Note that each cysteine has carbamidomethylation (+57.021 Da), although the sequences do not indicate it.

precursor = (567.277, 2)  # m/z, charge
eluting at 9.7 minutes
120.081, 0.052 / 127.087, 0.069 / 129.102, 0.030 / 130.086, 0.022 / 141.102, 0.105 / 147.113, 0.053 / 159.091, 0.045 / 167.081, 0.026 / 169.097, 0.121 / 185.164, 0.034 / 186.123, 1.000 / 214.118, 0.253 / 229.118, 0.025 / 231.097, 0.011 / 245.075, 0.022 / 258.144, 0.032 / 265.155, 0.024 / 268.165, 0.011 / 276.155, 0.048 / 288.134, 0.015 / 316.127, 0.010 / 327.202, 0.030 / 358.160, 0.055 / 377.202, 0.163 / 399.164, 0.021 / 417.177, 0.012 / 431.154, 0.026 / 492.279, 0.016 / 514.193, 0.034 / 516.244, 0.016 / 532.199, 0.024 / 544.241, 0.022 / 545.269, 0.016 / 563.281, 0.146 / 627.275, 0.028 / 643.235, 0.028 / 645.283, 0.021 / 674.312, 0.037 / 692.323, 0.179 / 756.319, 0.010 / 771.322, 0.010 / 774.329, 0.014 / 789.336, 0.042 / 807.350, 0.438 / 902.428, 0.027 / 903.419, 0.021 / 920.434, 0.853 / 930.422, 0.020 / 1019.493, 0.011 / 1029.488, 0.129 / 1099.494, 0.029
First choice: NVIDEWTEK - 0.99
Mods: none
Calculated monoisotopic mass: 1132.5401 Da
Share of listed intensity explained: 82%
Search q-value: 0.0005
Precursor neutral mass: 1132.539 Da
Peak annotations:
120.081, 0.052 "?" / 127.087, 0.069 "?" / 129.102, 0.030 "y1-H2O" / 130.086, 0.022 "y1-NH3" / 141.102, 0.105 "?" / 147.113, 0.053 "y1" / 159.091, 0.045 "immonium W" / 167.081, 0.026 "?" / 169.097, 0.121 "?" / 185.164, 0.034 "?" / 186.123, 1.000 "a2" / 214.118, 0.253 "b2" / 229.118, 0.025 "ID internal" / 231.097, 0.011 "TE internal" / 245.075, 0.022 "DE internal" / 258.144, 0.032 "y2-H2O" / 265.155, 0.024 "?" / 268.165, 0.011 "?" / 276.155, 0.048 "y2" / 288.134, 0.015 "WT internal" / 316.127, 0.010 "EW internal" / 327.202, 0.030 "b3" / 358.160, 0.055 "IDE internal" / 377.202, 0.163 "y3" / 399.164, 0.021 "EWT-H2O internal" / 417.177, 0.012 "EWT internal" / 431.154, 0.026 "DEW internal" / 492.279, 0.016 "?" / 514.193, 0.034 "?" / 516.244, 0.016 "?" / 532.199, 0.024 "DEWT internal" / 544.241, 0.022 "IDEW internal" / 545.269, 0.016 "y4-H2O" / 563.281, 0.146 "y4" / 627.275, 0.028 "?" / 643.235, 0.028 "?" / 645.283, 0.021 "?" / 674.312, 0.037 "y5-H2O" / 692.323, 0.179 "y5" / 756.319, 0.010 "?" / 771.322, 0.010 "?" / 774.329, 0.014 "?" / 789.336, 0.042 "y6-H2O" / 807.350, 0.438 "y6" / 902.428, 0.027 "y7-H2O" / 903.419, 0.021 "?" / 920.434, 0.853 "y7" / 930.422, 0.020 "?" / 1019.493, 0.011 "?" / 1029.488, 0.129 "?" / 1099.494, 0.029 "?"

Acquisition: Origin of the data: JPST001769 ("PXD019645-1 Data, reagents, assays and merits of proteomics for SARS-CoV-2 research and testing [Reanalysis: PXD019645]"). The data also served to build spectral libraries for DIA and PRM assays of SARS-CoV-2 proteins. Protease used: trypsin. Acquisition instrument: Orbitrap Fusion Lumos.